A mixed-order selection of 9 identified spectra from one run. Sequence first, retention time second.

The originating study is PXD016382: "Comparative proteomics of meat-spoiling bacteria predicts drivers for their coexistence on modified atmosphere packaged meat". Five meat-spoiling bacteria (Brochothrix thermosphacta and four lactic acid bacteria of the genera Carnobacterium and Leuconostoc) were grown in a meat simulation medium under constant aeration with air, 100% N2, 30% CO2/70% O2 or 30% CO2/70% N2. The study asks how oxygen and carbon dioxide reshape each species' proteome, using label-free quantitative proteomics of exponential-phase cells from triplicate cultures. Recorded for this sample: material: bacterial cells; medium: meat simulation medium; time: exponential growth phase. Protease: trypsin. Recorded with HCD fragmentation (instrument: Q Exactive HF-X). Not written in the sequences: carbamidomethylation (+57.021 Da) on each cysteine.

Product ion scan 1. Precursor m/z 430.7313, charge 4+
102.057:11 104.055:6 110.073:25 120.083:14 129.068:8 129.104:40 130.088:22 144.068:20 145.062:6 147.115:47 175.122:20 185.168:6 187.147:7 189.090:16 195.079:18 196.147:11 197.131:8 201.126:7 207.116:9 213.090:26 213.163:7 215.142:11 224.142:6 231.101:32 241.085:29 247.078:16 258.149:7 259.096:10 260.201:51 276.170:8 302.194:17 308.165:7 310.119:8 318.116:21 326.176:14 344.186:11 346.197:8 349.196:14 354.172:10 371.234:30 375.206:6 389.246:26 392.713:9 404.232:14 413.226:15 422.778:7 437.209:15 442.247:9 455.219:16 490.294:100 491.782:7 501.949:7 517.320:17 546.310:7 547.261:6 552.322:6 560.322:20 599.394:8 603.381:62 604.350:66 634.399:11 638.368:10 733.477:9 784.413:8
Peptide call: DTGDHVLVVSHGNTIR
Certainty: confident
Ions assigned: 175.122 -> y1 +R | 560.322 -> y5 | 349.196 -> y6 2+ +H | 784.413 -> y7 +S | 392.713 -> y7 2+ | 442.247 -> y8 2+ +V | 491.782 -> y9 2+ +V | 501.949 -> y14 3+ | 189.090 -> a2 | 110.073 -> immonium H
Apparently also in the isolation window: SGLSLQTR/2 at m/z 431.25, with 145.062 -> b2 | 258.149 -> b3 | 276.170 -> y2 | 404.232 -> y3 | 517.320 -> y4 | 604.350 -> y5
RT: 33.9 min

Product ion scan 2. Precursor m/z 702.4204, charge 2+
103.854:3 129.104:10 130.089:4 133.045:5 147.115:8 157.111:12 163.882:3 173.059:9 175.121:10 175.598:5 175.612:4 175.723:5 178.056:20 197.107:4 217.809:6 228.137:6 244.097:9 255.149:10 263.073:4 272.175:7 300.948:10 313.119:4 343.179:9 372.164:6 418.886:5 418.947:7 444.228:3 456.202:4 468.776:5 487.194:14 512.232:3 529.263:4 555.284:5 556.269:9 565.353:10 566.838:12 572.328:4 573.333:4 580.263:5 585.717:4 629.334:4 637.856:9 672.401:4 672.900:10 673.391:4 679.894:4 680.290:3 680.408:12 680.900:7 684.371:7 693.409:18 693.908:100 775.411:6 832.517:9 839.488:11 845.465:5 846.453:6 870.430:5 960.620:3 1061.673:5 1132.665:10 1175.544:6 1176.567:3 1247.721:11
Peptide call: RGETKPVAPPVPR
Certainty: confident
Ions assigned: 175.121 -> y1 +R | 272.175 -> y2 +P | 565.353 -> y5 +PPV | 832.517 -> y8 +PVA | 960.620 -> y9 +K | 1061.673 -> y10 +T | 1247.721 -> y12 +GE | 343.179 -> b3 +RGE | 444.228 -> b4 +T | 572.328 -> b5 +K | 839.488 -> b8 +PVA | 468.776 -> b9 2+ +P | 1132.665 -> b11 +PV | 566.838 -> b11 2+ | 157.111 -> y1-H2O | 255.149 -> y2-NH3 | 197.107 -> b2-NH3 | 693.409 -> p-H2O 2+ | 693.908 -> p-NH3 2+
RT: 28.5 min

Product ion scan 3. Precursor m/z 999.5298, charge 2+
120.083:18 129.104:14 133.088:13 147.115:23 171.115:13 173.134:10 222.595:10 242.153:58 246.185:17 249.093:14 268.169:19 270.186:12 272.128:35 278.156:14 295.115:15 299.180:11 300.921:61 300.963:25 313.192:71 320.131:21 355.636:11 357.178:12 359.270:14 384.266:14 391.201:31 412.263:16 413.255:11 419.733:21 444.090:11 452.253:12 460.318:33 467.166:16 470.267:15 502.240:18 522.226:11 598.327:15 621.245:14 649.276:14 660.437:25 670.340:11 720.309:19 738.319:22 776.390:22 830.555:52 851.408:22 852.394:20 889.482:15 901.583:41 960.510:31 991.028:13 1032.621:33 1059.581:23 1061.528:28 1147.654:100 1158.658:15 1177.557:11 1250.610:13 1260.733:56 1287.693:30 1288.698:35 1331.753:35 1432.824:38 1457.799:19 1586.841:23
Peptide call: VGDFM[Oxidation]TAIDMAGLSLTLVK
Certainty: confident
Ions assigned: 147.115 -> y1 +K | 246.185 -> y2 +V | 359.270 -> y3 +L | 460.318 -> y4 +T | 660.437 -> y6 +SL | 901.583 -> y9 +AGL | 1032.621 -> y10 +M | 1147.654 -> y11 +D | 1260.733 -> y12 +I | 1432.824 -> y14 +TA | 272.128 -> b3 +VGD | 738.319 -> b7 | 851.408 -> b8 +I | 649.276 -> b6-H2O | 720.309 -> b7-H2O | 129.104 -> a2 | 320.131 -> internal GDF | 467.166 -> internal GDFM[Oxidation] | 120.083 -> immonium F
Apparently also in the isolation window: IQAVEGIEVVAINDLTDAK/2 at m/z 999.56, with 242.153 -> b2 | 313.192 -> b3 | 412.263 -> b4 | 598.327 -> b6 | 776.390 -> y7 | 960.510 -> y9 | 1059.581 -> y10 | 1287.693 -> y12 | 1457.799 -> y14 | 1586.841 -> y15
RT: 68.3 min

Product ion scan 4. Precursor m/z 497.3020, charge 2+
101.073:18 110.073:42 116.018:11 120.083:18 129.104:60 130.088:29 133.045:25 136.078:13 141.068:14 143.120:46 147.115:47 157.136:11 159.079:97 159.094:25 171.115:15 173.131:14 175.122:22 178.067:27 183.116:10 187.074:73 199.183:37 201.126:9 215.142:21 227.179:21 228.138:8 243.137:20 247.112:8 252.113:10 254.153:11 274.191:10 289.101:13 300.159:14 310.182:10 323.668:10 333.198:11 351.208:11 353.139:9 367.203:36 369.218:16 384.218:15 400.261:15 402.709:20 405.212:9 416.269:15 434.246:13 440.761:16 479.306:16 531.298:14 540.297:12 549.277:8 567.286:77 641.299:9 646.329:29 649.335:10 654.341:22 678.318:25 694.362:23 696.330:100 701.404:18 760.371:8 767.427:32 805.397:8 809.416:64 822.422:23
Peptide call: LLLNHEVR
Certainty: confident
Ions assigned: 175.122 -> y1 +R | 274.191 -> y2 +V | 540.297 -> y4 +HE | 654.341 -> y5 +N | 767.427 -> y6 +L | 384.218 -> y6 2+ | 440.761 -> y7 2+ +L | 227.179 -> b2 +LL | 199.183 -> a2 | 110.073 -> immonium H
Apparently also in the isolation window: CQFCHNPDTWK/3 at m/z 498.21, with 147.115 -> y1 | 289.101 -> b2 | 333.198 -> y2 | 434.246 -> y3 | 549.277 -> y4 | 646.329 -> y5 | 760.371 -> y6
RT: 32.9 min

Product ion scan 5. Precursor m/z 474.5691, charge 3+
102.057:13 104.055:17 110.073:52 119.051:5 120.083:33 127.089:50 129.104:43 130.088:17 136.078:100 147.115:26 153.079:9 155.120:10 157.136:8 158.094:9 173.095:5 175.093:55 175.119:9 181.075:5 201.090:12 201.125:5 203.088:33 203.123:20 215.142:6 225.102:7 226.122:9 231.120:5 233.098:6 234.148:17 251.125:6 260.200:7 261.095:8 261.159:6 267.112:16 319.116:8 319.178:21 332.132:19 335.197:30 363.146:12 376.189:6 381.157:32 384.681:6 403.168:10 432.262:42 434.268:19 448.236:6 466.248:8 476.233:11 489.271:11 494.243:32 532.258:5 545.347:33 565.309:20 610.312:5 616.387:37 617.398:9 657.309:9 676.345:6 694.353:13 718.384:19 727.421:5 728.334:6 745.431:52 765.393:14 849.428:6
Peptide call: EHNIYAEMVTSK
Certainty: confident
Ions assigned: 147.115 -> y1 +K | 234.148 -> y2 +S | 335.197 -> y3 +T | 434.268 -> y4 +V | 565.309 -> y5 +M | 694.353 -> y6 +E | 765.393 -> y7 +A | 267.112 -> b2 +EH | 381.157 -> b3 +N | 494.243 -> b4 +I | 657.309 -> b5 +Y | 129.104 -> y1-H2O | 130.088 -> y1-NH3 | 676.345 -> y6-H2O | 363.146 -> b3-H2O | 476.233 -> b4-H2O | 102.057 -> a1 | 466.248 -> a4 | 173.095 -> internal AE-CO | 201.090 -> internal AE | 201.125 -> internal VT | 203.123 -> internal MV-CO | 231.120 -> internal MV | 233.098 -> internal EM-CO | 261.095 -> internal EM | 104.055 -> immonium M | 110.073 -> immonium H | 136.078 -> immonium Y
Apparently also in the isolation window: AMEAIISGR/2 at m/z 474.26, with 203.088 -> b2 | 319.178 -> y3 | 332.132 -> b3 | 403.168 -> b4 | 432.262 -> y4 | 545.347 -> y5 | 616.387 -> y6 | 745.431 -> y7
RT: 38.8 min

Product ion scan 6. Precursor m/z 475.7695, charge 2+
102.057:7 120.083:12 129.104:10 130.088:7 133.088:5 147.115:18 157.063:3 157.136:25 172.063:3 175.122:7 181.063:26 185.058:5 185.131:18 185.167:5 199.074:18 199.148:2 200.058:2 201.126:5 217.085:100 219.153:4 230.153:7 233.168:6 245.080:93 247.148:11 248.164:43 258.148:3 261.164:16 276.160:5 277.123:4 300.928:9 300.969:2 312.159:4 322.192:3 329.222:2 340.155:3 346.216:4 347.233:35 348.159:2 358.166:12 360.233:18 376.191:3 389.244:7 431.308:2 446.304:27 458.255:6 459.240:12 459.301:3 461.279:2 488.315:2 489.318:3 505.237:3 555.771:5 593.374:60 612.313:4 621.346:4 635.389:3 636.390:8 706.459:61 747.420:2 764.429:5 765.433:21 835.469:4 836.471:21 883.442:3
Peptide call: DELFVVTK
Certainty: confident
Ions assigned: 147.115 -> y1 +K | 248.164 -> y2 +T | 347.233 -> y3 +V | 446.304 -> y4 +V | 593.374 -> y5 +F | 706.459 -> y6 +L | 245.080 -> b2 +DE | 358.166 -> b3 +L | 505.237 -> b4 +F | 129.104 -> y1-H2O | 130.088 -> y1-NH3 | 230.153 -> y2-H2O | 329.222 -> y3-H2O | 340.155 -> b3-H2O | 217.085 -> a2 | 199.148 -> internal VV | 201.126 -> internal VT | 219.153 -> internal FV-CO | 233.168 -> internal LF-CO | 247.148 -> internal FV | 261.164 -> internal LF | 346.216 -> internal FVV | 360.233 -> internal LFV | 459.301 -> internal LFVV | 102.057 -> immonium E | 120.083 -> immonium F
Apparently also in the isolation window: LAEFVLEK/2 at m/z 474.78, with 185.131 -> b2 | 276.160 -> y2 | 389.244 -> y3 | 488.315 -> y4 | 635.389 -> y5 | 764.429 -> y6 | 835.469 -> y7
RT: 46.0 min

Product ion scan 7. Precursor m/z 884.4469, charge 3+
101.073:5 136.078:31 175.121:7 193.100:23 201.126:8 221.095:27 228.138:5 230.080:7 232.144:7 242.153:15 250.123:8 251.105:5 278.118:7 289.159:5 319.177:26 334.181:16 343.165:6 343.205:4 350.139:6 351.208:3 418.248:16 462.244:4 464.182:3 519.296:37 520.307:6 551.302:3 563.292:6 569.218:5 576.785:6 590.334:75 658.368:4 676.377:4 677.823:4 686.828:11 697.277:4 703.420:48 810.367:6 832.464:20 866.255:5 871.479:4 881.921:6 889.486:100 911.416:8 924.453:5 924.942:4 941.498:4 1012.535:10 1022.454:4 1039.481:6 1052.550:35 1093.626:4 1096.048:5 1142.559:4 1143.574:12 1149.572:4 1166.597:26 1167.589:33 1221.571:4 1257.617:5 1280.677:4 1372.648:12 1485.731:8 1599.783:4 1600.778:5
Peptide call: GYIQTLQHAMNDLNYGEIATVSGR
Certainty: confident
Ions assigned: 175.121 -> y1 +R | 232.144 -> y2 +G | 319.177 -> y3 +S | 418.248 -> y4 +V | 519.296 -> y5 +T | 590.334 -> y6 +A | 703.420 -> y7 +I | 832.464 -> y8 +E | 889.486 -> y9 +G | 1052.550 -> y10 +Y | 1166.597 -> y11 +N | 924.453 -> y17 2+ | 221.095 -> b2 +GY | 334.181 -> b3 +I | 563.292 -> b5 +QT | 676.377 -> b6 +L | 941.498 -> b8 +QH | 1012.535 -> b9 +A | 1143.574 -> b10 +M | 1257.617 -> b11 +N | 1372.648 -> b12 +D | 686.828 -> b12 2+ | 1485.731 -> b13 +L | 1599.783 -> b14 +N | 881.921 -> b15 2+ +Y | 343.205 -> y7-H2O 2+ | 871.479 -> y9-H2O | 1149.572 -> y11-NH3 | 658.368 -> b6-H2O | 462.244 -> b8-H2O 2+ | 677.823 -> b12-H2O 2+ | 193.100 -> a2 | 201.126 -> internal TV | 228.138 -> internal LN | 230.080 -> internal ND | 242.153 -> internal IQ | 250.123 -> internal NY-CO | 278.118 -> internal NY | 343.165 -> internal NDL | 350.139 -> internal YGE | 464.182 -> internal NYGE | 101.073 -> immonium Q | 136.078 -> immonium Y | 1600.778 -> b14 isotope
RT: 58.6 min

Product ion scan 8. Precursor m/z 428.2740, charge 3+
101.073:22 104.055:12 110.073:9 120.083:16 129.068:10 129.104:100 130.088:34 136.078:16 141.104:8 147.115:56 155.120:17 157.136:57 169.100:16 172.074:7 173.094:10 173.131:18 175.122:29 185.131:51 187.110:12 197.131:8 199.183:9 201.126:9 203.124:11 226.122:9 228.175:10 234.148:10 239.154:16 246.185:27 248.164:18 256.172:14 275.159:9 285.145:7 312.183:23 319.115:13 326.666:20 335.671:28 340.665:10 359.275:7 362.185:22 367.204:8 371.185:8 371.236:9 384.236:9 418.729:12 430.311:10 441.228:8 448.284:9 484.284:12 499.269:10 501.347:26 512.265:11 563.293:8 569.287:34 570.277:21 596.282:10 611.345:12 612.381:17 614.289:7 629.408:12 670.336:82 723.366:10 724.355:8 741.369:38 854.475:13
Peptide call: VKINQAQAALVK
Certainty: confident
Ions assigned: 147.115 -> y1 +K | 246.185 -> y2 +V | 359.275 -> y3 +L | 430.311 -> y4 +A | 501.347 -> y5 +A | 629.408 -> y6 +Q | 228.175 -> b2 +VK | 129.104 -> y1-H2O | 130.088 -> y1-NH3 | 612.381 -> y6-NH3 | 101.073 -> immonium Q
RT: 34.0 min

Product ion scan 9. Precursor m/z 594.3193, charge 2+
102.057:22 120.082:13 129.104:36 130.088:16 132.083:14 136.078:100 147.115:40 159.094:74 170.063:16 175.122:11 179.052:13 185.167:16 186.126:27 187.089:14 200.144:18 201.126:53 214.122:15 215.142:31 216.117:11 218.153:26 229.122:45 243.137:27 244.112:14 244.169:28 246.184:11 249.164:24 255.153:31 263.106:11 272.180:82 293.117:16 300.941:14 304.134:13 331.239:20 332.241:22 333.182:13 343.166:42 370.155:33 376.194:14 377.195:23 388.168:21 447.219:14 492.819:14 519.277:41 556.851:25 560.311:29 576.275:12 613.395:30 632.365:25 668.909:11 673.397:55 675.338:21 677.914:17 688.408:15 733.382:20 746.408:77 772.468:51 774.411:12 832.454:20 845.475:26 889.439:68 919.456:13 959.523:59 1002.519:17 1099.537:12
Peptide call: VENVNIMNVR
Certainty: fairly confident
Ions assigned: 175.122 -> y1 +R | 519.277 -> y4 +MNV | 632.365 -> y5 +I | 746.408 -> y6 +N | 845.475 -> y7 +V | 959.523 -> y8 +N | 229.122 -> b2 +VE | 343.166 -> b3 +N | 201.126 -> a2 | 102.057 -> immonium E
Apparently also in the isolation window: WIDVVENEGK/2 at m/z 594.81, with 147.115 -> y1 | 333.182 -> y3 | 576.275 -> y5 | 675.338 -> y6 | 774.411 -> y7 | 889.439 -> y8 | 1002.519 -> y9
RT: 43.6 min